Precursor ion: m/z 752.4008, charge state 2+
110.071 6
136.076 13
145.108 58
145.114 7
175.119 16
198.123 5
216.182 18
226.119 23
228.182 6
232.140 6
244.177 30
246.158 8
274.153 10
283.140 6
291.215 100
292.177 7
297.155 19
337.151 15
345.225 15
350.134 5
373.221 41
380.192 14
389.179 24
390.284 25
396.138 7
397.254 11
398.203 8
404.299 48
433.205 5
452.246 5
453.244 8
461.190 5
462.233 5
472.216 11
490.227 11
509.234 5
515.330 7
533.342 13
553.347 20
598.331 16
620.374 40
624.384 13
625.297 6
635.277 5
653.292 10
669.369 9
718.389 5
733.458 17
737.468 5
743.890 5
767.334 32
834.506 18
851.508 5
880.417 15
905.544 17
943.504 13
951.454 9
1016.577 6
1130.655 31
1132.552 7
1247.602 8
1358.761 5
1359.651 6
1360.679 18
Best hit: (+144.10)-EDTYNLAYVK(+144.10) (99%)
Modifications: an iTRAQ 4-plex tag on the N-terminus and an iTRAQ 4-plex tag on K10
Precursor error: +0.7 ppm
Intensity explained: 40%
Species: Mus musculus
Residues whose order the peaks leave open: none
Labelled peaks: 136.08 = immonium Y, 145.11 = tag ion, 246.16 = a(1), 274.15 = b(1), 291.22 = y(1), 389.18 = b(2), 390.28 = y(2), 462.23 = a(3), 472.22 = b(3)-H2O, 490.23 = b(3), 553.35 = y(3), 624.38 = y(4), 625.30 = a(4), 635.28 = b(4)-H2O, 653.29 = b(4), 737.47 = y(5), 743.89 = p-NH3++, 767.33 = b(5), 851.51 = y(6), 880.42 = b(6), 951.45 = b(7)

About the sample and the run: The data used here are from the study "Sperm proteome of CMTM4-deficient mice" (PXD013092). In terms of species, the sample is from Mus musculus. Conditions of this sample: material: sperm; itraq mix: Cmtm4 knockout and wild type. The sample was digested using trypsin. The measurements were made on Q Exactive.